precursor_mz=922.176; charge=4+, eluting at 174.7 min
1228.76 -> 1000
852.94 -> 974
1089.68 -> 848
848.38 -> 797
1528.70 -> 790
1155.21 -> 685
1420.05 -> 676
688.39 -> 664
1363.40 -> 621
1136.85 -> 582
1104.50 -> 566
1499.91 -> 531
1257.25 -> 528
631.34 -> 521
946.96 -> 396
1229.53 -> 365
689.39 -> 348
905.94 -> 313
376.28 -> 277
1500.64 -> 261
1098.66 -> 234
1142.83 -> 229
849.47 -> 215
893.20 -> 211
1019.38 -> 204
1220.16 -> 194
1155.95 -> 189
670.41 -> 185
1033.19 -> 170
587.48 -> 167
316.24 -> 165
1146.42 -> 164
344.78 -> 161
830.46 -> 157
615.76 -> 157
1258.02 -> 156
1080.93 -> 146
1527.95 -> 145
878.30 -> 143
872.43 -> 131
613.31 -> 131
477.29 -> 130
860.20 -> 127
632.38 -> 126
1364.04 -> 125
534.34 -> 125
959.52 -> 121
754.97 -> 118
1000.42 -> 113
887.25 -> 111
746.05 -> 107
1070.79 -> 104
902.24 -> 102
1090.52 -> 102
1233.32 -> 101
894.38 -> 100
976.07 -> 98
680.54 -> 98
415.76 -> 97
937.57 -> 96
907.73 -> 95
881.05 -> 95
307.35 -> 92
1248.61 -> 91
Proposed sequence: LFPNSLDQTDMHGDSEYNIMFGPDIC[Carbamidomethyl]GPGTK[TMT6plex]
How sure: confident, 99%
Mods: carbamidomethylation on C26 and a TMT 6/10/11-plex tag on K31
Molecular formula: C157[13C]4H242N39[15N]O53S3
Calculated monoisotopic mass: 3684.6738 Da
Cleavages seen: 14 of 30
Protein match: Calreticulin (CALR, P27797)
Protein positions: 112-142
Taxon: Homo sapiens
Observed mass: 3684.675 Da
Order not fixed by the main ion series: L1-F2, P3-Y17, P23-D24
Assigned peaks: 316.24 -> y4(2+); 344.78 -> y5(2+); 376.28 -> y1; 477.29 -> y2; 534.34 -> y3; 587.48 -> y9(2+); 613.31 -> y4-18; 615.76 -> y10(2+); 631.34 -> y4; 632.38 -> y4+i; 670.41 -> y5-18; 688.39 -> y5; 689.39 -> y5+i; 754.97 -> y12(2+); 848.38 -> y6; 849.47 -> y6+i; 976.07 -> b17(2+); 1033.19 -> b18(2+); 1089.68 -> b19(2+); 1142.83 -> y29(3+); 1155.21 -> b20(2+); 1228.76 -> b21(2+); 1257.25 -> b22(2+); 1363.40 -> b24(2+); 1420.05 -> b25(2+); 1499.91 -> b26(2+); 1527.95 -> b27(2+)

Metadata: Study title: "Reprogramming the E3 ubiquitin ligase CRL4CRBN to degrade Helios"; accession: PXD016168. Organism of origin: Homo sapiens. Sample details: run type: fraction series; strain: Jurkat; material: cells; health: T-cell acute lymphoblastic leukemia cell line; time: 4 hours; tmt channels: vehicle (DMSO) x3, ALV1 1 µM, ALV2 1 µM; fraction: 4. The digestion used trypsin. For these measurements the instrument was Orbitrap Fusion Lumos and fragmentation was done by CID. Low-resolution MS/MS; allow 0.5 m/z on fragment masses.